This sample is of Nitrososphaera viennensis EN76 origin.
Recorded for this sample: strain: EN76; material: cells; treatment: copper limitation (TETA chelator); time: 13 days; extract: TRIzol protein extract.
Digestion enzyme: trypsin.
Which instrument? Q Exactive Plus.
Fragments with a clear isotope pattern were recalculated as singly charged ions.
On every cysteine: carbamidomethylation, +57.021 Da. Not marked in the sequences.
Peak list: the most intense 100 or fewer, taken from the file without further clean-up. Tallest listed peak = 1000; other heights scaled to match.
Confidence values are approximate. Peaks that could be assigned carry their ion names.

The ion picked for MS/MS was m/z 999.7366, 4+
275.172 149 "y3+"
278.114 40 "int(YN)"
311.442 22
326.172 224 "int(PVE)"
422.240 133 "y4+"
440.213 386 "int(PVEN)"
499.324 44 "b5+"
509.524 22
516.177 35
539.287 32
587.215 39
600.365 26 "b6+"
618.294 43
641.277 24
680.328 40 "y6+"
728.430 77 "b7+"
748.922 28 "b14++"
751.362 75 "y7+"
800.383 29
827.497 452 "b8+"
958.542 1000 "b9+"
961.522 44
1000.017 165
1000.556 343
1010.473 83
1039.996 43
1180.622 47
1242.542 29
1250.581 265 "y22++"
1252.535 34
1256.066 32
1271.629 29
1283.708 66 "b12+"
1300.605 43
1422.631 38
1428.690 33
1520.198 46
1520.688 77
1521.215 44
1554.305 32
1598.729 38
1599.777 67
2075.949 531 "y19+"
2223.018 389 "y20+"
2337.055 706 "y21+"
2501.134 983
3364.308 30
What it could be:
  KVLGTTQVMPVENVYNFGGFTDGDRCVFLAEEFGAK | strong, 90%
PTMs: only the fixed ones | Chemical formula: C179H271N45O55S2 | Calculated monoisotopic mass: 3994.9234 Da | Explained intensity: 65% | Backbone bonds with an ion: 14 of 35 | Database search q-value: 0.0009 | Measured neutral mass: 3994.917 Da